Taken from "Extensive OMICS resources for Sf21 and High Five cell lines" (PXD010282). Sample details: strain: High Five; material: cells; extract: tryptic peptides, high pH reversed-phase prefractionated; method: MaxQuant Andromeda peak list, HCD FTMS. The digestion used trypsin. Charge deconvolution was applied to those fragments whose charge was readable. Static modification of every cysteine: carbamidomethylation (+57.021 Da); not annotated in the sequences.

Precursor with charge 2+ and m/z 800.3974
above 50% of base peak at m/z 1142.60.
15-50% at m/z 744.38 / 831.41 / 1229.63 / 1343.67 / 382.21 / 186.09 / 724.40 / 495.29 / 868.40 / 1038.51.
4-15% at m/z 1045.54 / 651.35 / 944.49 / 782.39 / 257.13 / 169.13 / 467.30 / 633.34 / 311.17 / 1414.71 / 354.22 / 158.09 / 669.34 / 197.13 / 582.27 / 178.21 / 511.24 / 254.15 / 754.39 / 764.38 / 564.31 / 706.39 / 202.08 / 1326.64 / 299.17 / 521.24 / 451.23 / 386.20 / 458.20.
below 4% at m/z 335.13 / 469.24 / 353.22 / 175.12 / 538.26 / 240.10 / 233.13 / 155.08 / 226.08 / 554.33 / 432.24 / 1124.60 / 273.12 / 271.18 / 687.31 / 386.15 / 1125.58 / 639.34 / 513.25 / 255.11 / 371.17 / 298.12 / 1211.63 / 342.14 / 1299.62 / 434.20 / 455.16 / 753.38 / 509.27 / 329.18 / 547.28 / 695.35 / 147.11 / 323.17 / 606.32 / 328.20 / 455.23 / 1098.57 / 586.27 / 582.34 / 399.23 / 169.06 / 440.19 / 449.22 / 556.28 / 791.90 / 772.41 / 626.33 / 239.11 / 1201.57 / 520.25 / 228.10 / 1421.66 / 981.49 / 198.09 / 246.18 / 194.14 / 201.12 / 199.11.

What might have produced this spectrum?
NAANSPTLSPTNAWR
Reliability: high, 99%

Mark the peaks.
* 1142.60 = y10
* 744.38 = y6
* 831.41 = y7
* 1229.63 = y11
* 1343.67 = y12
* 186.09 = b2
* 1045.54 = y9
* 944.49 = y8
* 257.13 = b3
* 1414.71 = y13
* 158.09 = a2
* 202.08 = internal NS
* 1326.64 = y12-NH3
* 458.20 = b5
* 175.12 = y1
* 240.10 = b3-NH3
* 432.24 = y3
* 1124.60 = y10-H2O
* 273.12 = internal ANS
* 1125.58 = y10-NH3
* 255.11 = internal ANS-H2O
* 371.17 = b4
* 1211.63 = y11-H2O
* 606.32 = y11-H2O^2
* 169.06 = b2-NH3
* 440.19 = b5-H2O
* 239.11 = b3-H2O
* 201.12 = internal LS
* 199.11 = internal PT

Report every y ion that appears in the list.
y1, y3, y6, y7, y8, y9, y10, y11, y12 and y13.

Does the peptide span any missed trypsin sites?
Missed cleavages: none.